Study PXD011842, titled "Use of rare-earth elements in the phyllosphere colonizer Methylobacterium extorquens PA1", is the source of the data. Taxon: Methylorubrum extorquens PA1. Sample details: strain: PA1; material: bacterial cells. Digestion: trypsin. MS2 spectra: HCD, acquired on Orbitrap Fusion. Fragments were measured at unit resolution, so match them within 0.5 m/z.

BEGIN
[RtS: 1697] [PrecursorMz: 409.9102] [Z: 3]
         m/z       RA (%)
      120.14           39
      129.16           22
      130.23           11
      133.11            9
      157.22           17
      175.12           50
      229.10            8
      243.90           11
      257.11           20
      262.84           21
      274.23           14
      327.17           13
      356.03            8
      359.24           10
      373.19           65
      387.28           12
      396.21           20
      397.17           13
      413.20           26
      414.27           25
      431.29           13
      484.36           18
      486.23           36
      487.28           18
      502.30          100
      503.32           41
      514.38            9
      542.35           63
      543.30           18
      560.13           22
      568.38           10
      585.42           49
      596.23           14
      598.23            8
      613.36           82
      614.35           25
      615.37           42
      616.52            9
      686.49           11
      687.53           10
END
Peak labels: y4 at 502.30, b6 at 613.36, y3 at 373.19, b5 at 542.35, y1 at 175.12, y5 at 615.37, y4 13C at 503.32, b6 13C at 614.35, a1 at 129.16, b5-18^2 at 262.84, b4-18 at 396.21, b5 13C at 543.30, y2 at 274.23, b3 at 327.17, y6 at 686.49, y5 13C at 616.52
Proposed sequence: RAVSQAIEVVR
Probability correct: 0.99
PTMs: none
Calculated monoisotopic mass: 1226.7095 Da
Precursor error: -0.6 ppm
Intensity explained: 59%
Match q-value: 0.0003
Protein match: Protein translocase subunit SecD (secD, A0A1S1P3C0)
Location: 168-178
Species: Methylorubrum extorquens
Observed mass: 1226.709 Da